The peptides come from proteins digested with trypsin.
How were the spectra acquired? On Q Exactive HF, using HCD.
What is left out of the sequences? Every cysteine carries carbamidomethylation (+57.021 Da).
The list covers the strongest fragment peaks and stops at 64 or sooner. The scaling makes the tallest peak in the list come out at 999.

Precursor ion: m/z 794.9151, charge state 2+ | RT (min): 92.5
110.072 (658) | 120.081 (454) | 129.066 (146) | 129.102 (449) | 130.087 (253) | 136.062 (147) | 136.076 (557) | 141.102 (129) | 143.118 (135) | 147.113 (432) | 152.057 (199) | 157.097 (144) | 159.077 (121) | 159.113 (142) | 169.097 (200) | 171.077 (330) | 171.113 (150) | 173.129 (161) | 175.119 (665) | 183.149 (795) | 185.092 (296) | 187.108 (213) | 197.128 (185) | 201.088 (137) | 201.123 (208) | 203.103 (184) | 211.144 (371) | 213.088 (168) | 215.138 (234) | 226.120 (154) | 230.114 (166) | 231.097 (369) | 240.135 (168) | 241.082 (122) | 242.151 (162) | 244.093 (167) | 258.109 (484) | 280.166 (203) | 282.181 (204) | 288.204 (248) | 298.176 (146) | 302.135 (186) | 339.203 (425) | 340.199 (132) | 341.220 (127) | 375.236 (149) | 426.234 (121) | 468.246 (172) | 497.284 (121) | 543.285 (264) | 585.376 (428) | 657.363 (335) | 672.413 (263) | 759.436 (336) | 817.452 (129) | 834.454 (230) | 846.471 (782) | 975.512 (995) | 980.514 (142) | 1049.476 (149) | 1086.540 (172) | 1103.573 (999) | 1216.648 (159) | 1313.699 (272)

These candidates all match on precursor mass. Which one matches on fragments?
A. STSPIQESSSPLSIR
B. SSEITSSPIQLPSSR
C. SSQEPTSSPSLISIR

Answer: A
Ion matches (b and y): 12 for A, 1 for B and 3 for C.

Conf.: firm, 99%
Matched peaks: b2-H2O at 171.077, y1 at 175.119, b3-H2O at 258.109, internal SPI-H2O at 280.166, y2 at 288.204, internal SPI at 298.176, internal PIQ at 339.203, y3 at 375.236, internal SPIQ at 426.234, b5-H2O at 468.246, y10-H2O++ at 543.285, y5 at 585.376, y12++ at 657.363, y6 at 672.413, y7 at 759.436, y8 at 846.471, y9 at 975.512, y10-NH3 at 1086.540, y10 at 1103.573, y11 at 1216.648, y12 at 1313.699